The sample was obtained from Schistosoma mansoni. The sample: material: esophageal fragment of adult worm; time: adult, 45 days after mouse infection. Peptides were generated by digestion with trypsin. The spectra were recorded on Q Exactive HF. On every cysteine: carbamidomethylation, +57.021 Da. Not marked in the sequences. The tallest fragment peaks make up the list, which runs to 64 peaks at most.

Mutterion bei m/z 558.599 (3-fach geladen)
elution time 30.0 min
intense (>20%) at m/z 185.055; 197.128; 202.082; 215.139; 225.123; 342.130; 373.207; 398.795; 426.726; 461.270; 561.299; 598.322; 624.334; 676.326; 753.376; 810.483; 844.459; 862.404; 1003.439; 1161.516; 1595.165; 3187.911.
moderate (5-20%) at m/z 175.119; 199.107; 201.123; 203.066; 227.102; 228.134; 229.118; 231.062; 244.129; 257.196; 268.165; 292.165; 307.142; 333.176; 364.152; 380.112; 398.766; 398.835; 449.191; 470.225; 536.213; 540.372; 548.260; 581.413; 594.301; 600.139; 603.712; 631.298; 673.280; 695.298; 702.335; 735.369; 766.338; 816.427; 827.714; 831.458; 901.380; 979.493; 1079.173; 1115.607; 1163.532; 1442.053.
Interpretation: SNLTNHQLAM[+15.9949]VCNR
Confidence: 90%
Monoisotopic mass: 1672.7774 Da
Explained intensity: 10%
Cleavages seen: 6 of 13
Interpreted peaks: y_1 = 175.119, b_2-NH3 = 185.055, b_2 = 202.082, y_3 = 449.191, y_4 = 548.260, y_5-CH4SO = 631.298, y_5 = 695.298, y_6-CH4SO = 702.335, y_6 = 766.338, b_9 = 979.493